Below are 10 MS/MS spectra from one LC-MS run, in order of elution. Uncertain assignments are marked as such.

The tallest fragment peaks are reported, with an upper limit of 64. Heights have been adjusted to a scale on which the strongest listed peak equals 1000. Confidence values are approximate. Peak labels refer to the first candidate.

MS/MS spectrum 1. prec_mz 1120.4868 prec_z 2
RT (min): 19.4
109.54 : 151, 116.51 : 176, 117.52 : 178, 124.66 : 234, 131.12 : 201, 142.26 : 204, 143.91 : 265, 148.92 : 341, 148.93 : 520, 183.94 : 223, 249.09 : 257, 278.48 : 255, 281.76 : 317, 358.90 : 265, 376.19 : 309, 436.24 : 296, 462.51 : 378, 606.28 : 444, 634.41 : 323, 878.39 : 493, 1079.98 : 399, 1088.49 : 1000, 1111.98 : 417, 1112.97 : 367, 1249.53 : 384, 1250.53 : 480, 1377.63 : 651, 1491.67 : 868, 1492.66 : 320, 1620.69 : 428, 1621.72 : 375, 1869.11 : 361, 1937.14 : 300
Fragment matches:
* 376.19 = y3 +NSR
* 606.28 = y5 +TE
* 878.39 = y8 +SGQ
* 1249.53 = y11 +ENQ
* 1377.63 = y12 +K
* 1491.67 = y13 +N
* 1620.69 = y14 +E
* 249.09 = b2 +M[+15.9949]T
* 1088.49 = parent-CH4SO++
* 1111.98 = parent-NH3++
* 1250.53 = y11 isotope
Candidate: M[+15.9949]TEELENKENQSGQTENSR (highly likely)

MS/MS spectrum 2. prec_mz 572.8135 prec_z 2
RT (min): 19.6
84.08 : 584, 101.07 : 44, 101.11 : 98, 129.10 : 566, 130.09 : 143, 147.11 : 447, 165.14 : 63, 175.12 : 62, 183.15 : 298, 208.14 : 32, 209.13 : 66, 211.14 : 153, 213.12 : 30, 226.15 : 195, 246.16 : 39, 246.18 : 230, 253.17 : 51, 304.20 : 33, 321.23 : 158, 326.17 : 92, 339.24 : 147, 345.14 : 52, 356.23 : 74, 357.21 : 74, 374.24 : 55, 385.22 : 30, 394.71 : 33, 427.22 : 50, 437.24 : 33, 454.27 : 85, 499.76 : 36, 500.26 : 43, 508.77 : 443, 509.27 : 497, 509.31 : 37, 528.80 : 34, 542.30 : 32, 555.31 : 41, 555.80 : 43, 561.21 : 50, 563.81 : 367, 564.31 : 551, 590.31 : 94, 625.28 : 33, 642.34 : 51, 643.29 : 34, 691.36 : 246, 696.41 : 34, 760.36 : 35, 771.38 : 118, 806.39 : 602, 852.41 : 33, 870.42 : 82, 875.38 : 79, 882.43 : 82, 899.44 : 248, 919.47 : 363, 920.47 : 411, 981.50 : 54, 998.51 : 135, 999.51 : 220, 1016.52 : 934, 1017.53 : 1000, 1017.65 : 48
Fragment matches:
* 147.11 = y1 +K
* 246.18 = y2 +V
* 374.24 = y3 +Q
* 590.31 = y5 +SE
* 691.36 = y6 +T
* 806.39 = y7 +D
* 919.47 = y8 +I
* 1016.52 = y9 +P
* 508.77 = y9++
* 226.15 = b2 +KP
* 339.24 = b3 +I
* 454.27 = b4 +D
* 555.31 = b5 +T
* 642.34 = b6 +S
* 771.38 = b7 +E
* 899.44 = b8 +Q
* 998.51 = b9 +V
* 499.76 = b9++
* 129.10 = y1-H2O
* 130.09 = y1-NH3
* 356.23 = y3-H2O
* 357.21 = y3-NH3
* 208.14 = b2-H2O
* 209.13 = b2-NH3
* 321.23 = b3-H2O
* 437.24 = b4-NH3
* 882.43 = b8-NH3
* 101.11 = a1
* 563.81 = parent-H2O++
* 183.15 = internal PI-CO
* 211.14 = internal PI
* 326.17 = internal PID
* 345.14 = internal SEQ
* 427.22 = internal PIDT
* 643.29 = internal PIDTSE
* 84.08 = imm. K-NH3
* 101.07 = imm. Q
* 500.26 = b9++ isotope
* 509.27 = y9++ isotope
* 920.47 = y8 isotope
* 1017.53 = y9 isotope
Candidate: KPIDTSEQVK (almost certain)

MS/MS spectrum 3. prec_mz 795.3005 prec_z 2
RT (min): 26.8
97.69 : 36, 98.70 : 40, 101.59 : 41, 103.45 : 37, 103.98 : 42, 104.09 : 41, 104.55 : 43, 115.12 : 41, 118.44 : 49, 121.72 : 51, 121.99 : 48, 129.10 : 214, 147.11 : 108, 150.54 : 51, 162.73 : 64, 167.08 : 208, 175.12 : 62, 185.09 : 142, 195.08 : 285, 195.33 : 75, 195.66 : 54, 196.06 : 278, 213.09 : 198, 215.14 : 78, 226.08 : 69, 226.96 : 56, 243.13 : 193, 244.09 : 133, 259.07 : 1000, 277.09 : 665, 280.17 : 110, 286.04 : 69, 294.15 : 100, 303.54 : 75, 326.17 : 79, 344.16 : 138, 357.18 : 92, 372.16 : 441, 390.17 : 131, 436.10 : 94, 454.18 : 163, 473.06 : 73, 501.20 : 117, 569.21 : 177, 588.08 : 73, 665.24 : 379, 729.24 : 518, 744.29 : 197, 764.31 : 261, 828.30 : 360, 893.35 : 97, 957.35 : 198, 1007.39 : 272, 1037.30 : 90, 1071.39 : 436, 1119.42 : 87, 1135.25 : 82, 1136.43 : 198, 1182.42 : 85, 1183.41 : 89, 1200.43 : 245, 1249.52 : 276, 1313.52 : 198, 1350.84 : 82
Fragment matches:
* 147.11 = y1 +K
* 294.15 = y2 +M[+15.9949]
* 454.18 = y3 +C[+57.0215]
* 569.21 = y4 +D
* 729.24 = y5 +C[+57.0215]
* 828.30 = y6 +V
* 957.35 = y7 +E
* 1071.39 = y8 +N
* 1200.43 = y9 +E
* 1313.52 = y10 +L
* 277.09 = b2 +EM[+15.9949]
* 390.17 = b3 +L
* 1136.43 = b9
* 129.10 = y1-H2O
* 665.24 = y5-CH4SO
* 764.31 = y6-CH4SO
* 893.35 = y7-CH4SO
* 1007.39 = y8-CH4SO
* 1182.42 = y9-H2O
* 1183.41 = y9-NH3
* 1249.52 = y10-CH4SO
* 213.09 = b2-CH4SO
* 259.07 = b2-H2O
* 326.17 = b3-CH4SO
* 372.16 = b3-H2O
* 501.20 = b4-H2O
* 744.29 = b6-H2O
* 215.14 = internal LE-CO
* 226.08 = internal EN-H2O
* 243.13 = internal LE
* 244.09 = internal EN
* 357.18 = internal LEN
* 436.10 = internal C[+57.0215]DC[+57.0215]
Candidate: EM[+15.9949]LENEVC[+57.0215]DC[+57.0215]M[+15.9949]K (almost certain)

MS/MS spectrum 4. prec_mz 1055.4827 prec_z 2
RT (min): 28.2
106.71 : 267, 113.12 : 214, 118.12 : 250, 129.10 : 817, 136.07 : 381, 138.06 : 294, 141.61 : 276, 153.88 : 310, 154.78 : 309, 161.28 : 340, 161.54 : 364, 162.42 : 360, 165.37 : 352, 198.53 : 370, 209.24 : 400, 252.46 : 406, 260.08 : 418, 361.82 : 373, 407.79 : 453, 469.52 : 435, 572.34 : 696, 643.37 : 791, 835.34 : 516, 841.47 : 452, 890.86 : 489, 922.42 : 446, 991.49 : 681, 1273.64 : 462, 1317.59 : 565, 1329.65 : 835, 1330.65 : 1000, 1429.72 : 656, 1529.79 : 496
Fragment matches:
* 572.34 = y5
* 643.37 = y6 +A
* 1317.59 = y11
* 922.42 = b8
* 129.10 = y1-H2O
* 136.07 = imm. Y
Candidate: SEYKDAVEWDEDAPAEKK (about even)

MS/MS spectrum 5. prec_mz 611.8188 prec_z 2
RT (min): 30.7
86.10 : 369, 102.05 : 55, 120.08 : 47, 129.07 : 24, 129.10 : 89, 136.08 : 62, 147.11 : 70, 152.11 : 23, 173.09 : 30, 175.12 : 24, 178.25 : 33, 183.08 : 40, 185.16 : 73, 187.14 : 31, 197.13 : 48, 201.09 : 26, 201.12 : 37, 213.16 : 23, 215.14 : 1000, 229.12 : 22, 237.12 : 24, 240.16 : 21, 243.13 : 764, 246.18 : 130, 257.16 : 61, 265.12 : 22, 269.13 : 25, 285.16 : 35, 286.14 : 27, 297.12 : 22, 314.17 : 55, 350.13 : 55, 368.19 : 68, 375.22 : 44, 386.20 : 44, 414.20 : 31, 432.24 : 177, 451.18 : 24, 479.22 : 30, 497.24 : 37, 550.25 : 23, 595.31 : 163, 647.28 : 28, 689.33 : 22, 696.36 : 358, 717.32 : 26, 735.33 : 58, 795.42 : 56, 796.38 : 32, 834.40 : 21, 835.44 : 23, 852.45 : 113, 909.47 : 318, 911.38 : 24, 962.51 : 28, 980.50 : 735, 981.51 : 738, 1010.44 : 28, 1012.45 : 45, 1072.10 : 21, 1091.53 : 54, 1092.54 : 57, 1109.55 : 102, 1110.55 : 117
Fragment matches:
* 147.11 = y1 +K
* 246.18 = y2 +V
* 375.22 = y3 +E
* 432.24 = y4 +G
* 595.31 = y5 +Y
* 696.36 = y6 +T
* 795.42 = y7 +V
* 852.45 = y8 +G
* 909.47 = y9 +G
* 980.50 = y10 +A
* 1109.55 = y11 +E
* 243.13 = b2 +LE
* 314.17 = b3 +A
* 129.10 = y1-H2O
* 1091.53 = y11-H2O
* 215.14 = a2
* 129.07 = internal AG
* 173.09 = internal EA-CO
* 183.08 = internal EA-H2O
* 201.09 = internal EA
* 201.12 = internal VT
* 229.12 = internal EV
* 237.12 = internal TY-CO
* 265.12 = internal TY
* 285.16 = internal AGGV
* 286.14 = internal GEV
* 350.13 = internal YGE
* 451.18 = internal TYGE
* 86.10 = imm. L/I
* 102.05 = imm. E
* 136.08 = imm. Y
* 981.51 = y10 isotope
* 1092.54 = y11-H2O isotope
* 1110.55 = y11 isotope
Candidate: LEAGGVTYGEVK (almost certain)

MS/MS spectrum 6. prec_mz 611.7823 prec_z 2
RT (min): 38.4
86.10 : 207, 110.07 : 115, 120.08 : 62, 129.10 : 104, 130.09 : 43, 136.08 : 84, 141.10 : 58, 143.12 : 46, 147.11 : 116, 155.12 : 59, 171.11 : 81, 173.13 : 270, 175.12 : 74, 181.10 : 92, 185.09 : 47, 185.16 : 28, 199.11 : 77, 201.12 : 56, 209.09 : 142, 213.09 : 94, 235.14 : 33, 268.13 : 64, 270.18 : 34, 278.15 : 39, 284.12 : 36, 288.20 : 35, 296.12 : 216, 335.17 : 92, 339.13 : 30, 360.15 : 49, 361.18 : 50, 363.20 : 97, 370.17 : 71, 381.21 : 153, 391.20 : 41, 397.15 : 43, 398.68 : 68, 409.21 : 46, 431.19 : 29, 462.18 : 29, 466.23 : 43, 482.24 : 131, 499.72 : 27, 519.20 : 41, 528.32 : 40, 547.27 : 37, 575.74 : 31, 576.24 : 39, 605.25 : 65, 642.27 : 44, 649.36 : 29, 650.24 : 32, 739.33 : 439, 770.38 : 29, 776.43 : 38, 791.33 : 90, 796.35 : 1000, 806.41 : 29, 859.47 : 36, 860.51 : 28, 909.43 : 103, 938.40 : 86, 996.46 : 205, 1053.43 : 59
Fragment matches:
* 147.11 = y1 +K
* 278.15 = y2 +M
* 335.17 = y3 +G
* 482.24 = y4 +F
* 642.27 = y5 +C[+57.0215]
* 739.33 = y6 +P
* 370.17 = y6++
* 796.35 = y7 +G
* 398.68 = y7++
* 909.43 = y8 +L
* 996.46 = y9 +S
* 547.27 = y10++ +P
* 129.10 = y1-H2O
* 130.09 = y1-NH3
* 209.09 = b2-H2O
* 296.12 = b3-H2O
* 409.21 = b4-H2O
* 466.23 = b5-H2O
* 199.11 = a2
* 143.12 = internal LG-CO
* 171.11 = internal LG
* 173.13 = internal SL-CO
* 185.09 = internal PS
* 201.12 = internal SL
* 462.18 = internal GPC[+57.0215]F
* 86.10 = imm. L/I
* 120.08 = imm. F
Candidate: EPSLGPC[+57.0215]FGMK (almost certain)

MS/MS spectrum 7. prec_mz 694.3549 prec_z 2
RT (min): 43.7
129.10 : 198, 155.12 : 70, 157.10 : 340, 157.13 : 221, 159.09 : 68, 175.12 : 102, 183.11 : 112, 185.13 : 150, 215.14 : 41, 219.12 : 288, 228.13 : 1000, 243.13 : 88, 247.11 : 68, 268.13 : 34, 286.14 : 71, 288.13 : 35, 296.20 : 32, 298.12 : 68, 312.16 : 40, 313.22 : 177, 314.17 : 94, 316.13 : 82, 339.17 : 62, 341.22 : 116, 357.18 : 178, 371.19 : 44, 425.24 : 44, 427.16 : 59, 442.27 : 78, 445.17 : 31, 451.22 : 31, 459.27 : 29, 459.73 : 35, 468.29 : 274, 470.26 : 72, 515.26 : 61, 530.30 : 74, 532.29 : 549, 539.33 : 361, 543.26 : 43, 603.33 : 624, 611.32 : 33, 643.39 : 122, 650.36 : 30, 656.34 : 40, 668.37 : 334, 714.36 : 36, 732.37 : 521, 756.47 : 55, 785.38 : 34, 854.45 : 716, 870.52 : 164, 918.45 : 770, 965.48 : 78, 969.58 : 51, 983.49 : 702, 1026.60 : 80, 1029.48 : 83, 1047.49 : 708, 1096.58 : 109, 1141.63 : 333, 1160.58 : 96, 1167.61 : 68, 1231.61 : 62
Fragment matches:
* 175.12 = y1 +R
* 532.29 = y4 +PLM[+15.9949]
* 603.33 = y5 +A
* 732.37 = y6 +E
* 918.45 = y7 +W
* 459.73 = y7++
* 1047.49 = y8 +E
* 1160.58 = y9 +I
* 1231.61 = y10 +A
* 157.10 = b2 +GV
* 228.13 = b3 +A
* 341.22 = b4 +I
* 470.26 = b5 +E
* 656.34 = b6 +W
* 785.38 = b7 +E
* 468.29 = y4-CH4SO
* 515.26 = y4-NH3
* 539.33 = y5-CH4SO
* 668.37 = y6-CH4SO
* 714.36 = y6-H2O
* 854.45 = y7-CH4SO
* 451.22 = y7-NH3++
* 983.49 = y8-CH4SO
* 1029.48 = y8-H2O
* 1096.58 = y9-CH4SO
* 1167.61 = y10-CH4SO
* 129.10 = a2
* 313.22 = a4
* 442.27 = a5
* 157.13 = internal AI-CO
* 185.13 = internal AI
* 215.14 = internal IE-CO
* 243.13 = internal IE
* 288.13 = internal EW-CO
* 298.12 = internal EW-H2O
* 314.17 = internal AIE
* 316.13 = internal EW
* 427.16 = internal EWE-H2O
* 445.17 = internal EWE
* 159.09 = imm. W
Candidate: GVAIEWEAPLM[+15.9949]R (almost certain)

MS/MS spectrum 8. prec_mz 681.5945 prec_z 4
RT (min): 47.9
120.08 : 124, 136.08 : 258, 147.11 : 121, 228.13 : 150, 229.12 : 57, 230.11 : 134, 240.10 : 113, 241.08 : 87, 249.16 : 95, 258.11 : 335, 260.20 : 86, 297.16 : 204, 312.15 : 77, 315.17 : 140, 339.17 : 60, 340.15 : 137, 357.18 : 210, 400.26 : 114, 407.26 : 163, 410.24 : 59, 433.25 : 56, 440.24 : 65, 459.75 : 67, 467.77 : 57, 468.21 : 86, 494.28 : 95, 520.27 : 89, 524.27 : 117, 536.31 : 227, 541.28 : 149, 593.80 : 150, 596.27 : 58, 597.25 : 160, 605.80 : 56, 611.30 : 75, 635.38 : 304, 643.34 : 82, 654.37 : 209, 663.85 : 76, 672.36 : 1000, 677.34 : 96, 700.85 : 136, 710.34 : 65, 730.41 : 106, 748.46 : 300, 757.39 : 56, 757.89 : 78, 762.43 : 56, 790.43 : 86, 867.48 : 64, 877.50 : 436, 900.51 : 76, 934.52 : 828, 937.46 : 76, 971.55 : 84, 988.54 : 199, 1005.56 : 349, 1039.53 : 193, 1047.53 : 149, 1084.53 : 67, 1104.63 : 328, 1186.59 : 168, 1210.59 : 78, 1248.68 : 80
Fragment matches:
* 440.24 = y3 +HQR
* 541.28 = y4 +T
* 654.37 = y5 +I
* 867.48 = y7 +NV
* 1039.53 = y9 +GD
* 520.27 = y9++
* 1186.59 = y10 +F
* 593.80 = y10++
* 643.34 = y11++ +V
* 700.85 = y12++ +D
* 757.39 = y13++ +L
* 433.25 = b3 +YLR
* 677.34 = b5 +PM[+15.9949]
* 339.17 = b5++
* 790.43 = b6 +I
* 459.75 = b7++ +Q
* 1047.53 = b8 +E
* 524.27 = b8++
* 1210.59 = b9 +Y
* 605.80 = b9++
* 249.16 = a2
* 762.43 = a6
* 120.08 = imm. F
* 136.08 = imm. Y
* 757.89 = y13++ isotope
Candidate: YLRPM[+15.9949]IQEYLDVFGDNVITHQR (almost certain)
Probably co-isolated: QEVQEIVEFLK (2+), giving y1 147.11, b2 258.11, y2 260.20, b3 357.18, y3 407.26, y4 536.31, y5 635.38, y6 748.46, y7 877.50, y8 1005.56, y9 1104.63

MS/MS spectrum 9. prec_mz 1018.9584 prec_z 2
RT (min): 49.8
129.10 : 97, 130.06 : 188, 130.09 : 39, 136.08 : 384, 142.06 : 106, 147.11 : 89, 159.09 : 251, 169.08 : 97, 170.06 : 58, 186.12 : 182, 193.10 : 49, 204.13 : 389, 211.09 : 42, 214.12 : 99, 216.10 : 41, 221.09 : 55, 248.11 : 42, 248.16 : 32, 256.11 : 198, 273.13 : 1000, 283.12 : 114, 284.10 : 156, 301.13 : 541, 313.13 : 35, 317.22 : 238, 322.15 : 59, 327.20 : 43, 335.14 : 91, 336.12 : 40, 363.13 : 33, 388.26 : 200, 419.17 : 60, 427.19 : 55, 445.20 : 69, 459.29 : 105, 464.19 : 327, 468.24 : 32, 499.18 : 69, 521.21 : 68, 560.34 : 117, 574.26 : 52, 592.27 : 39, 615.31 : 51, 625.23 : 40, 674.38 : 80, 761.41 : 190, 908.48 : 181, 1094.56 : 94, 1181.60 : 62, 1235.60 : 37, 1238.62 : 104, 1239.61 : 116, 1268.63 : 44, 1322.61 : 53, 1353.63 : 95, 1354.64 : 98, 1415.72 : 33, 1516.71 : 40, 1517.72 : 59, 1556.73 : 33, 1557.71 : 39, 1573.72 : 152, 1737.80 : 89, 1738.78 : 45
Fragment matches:
* 147.11 = y1 +K
* 204.13 = y2 +G
* 317.22 = y3 +I
* 388.26 = y4 +A
* 459.29 = y5 +A
* 560.34 = y6 +T
* 674.38 = y7 +N
* 761.41 = y8 +S
* 908.48 = y9 +F
* 1094.56 = y10 +W
* 1181.60 = y11 +S
* 1238.62 = y12 +G
* 1353.63 = y13 +D
* 1516.71 = y14 +Y
* 1573.72 = y15 +G
* 301.13 = b2 +NW
* 464.19 = b3 +Y
* 521.21 = b4 +G
* 129.10 = y1-H2O
* 130.09 = y1-NH3
* 186.12 = y2-H2O
* 283.12 = b2-H2O
* 284.10 = b2-NH3
* 273.13 = a2
* 193.10 = internal YG-CO
* 216.10 = internal NT
* 221.09 = internal YG
* 336.12 = internal GYD
* 499.18 = internal YGYD
* 136.08 = imm. Y
* 159.09 = imm. W
* 1239.61 = y12 isotope
* 1354.64 = y13 isotope
* 1517.72 = y14 isotope
Candidate: NWYGYDGSWFSNTAAIGK (almost certain)

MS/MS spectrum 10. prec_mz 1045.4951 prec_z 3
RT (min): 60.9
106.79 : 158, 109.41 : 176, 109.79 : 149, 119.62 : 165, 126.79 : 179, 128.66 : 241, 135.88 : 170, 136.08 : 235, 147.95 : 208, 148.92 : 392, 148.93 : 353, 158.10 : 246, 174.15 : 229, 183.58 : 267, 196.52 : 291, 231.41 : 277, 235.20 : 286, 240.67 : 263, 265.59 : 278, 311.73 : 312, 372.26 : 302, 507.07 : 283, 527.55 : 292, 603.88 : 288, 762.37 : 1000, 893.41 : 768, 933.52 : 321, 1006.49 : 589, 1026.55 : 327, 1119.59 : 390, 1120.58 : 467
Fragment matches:
* 762.37 = y8
* 893.41 = y9 +M
* 1006.49 = y10 +L
* 1119.59 = y11 +I
* 136.08 = imm. Y
Candidate: EYHLFSYYGAEDAENIIILMGSATEAAR (about even)

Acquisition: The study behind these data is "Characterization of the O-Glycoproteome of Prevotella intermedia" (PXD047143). Organism(s): Prevotella intermedia ATCC 25611 = DSM 20706. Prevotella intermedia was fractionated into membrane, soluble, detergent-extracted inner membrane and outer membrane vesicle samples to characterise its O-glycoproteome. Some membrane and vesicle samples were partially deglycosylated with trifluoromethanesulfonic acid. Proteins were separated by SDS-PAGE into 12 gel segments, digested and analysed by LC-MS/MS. The peptides result from digestion with trypsin. Instrument: Orbitrap Fusion Lumos.